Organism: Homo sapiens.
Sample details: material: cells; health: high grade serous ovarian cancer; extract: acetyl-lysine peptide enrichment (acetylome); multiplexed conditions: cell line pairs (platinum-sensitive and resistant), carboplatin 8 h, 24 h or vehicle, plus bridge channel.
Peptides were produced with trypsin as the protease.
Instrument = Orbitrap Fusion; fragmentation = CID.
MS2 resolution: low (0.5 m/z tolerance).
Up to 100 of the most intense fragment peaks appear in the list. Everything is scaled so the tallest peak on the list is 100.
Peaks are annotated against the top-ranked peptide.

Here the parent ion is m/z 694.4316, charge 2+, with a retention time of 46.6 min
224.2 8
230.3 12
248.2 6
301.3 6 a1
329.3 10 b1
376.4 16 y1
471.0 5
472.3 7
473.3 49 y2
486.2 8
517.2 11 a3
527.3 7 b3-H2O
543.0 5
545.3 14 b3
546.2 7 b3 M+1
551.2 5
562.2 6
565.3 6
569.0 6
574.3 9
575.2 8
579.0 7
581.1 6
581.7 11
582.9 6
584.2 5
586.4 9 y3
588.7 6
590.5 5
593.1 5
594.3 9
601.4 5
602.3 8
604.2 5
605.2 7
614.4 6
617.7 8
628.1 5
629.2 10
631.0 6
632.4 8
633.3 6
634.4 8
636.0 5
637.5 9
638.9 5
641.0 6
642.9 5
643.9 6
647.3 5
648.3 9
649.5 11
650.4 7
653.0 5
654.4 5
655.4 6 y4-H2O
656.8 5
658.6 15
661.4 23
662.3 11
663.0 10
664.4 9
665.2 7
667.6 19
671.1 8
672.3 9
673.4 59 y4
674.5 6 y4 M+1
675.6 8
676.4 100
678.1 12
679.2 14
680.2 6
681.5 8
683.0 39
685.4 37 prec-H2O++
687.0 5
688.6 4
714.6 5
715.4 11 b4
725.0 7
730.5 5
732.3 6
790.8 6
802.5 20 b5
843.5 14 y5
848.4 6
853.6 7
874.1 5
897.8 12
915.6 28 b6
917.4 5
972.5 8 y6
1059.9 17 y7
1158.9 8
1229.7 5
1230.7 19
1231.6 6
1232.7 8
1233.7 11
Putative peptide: (+229.16)-VSEK(+42.01)SLPK(+229.16) (prob. 0.99)
Molecular formula: C57[13C]8H112N12[15N]2O18 | Calculated monoisotopic mass: 1386.8488 Da | Error: -0.1 ppm | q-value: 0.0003 | From protein: PHD finger protein 20 (PHF20, Q9BVI0) | Protein's organism: Homo sapiens | Observed mass: 1386.849 Da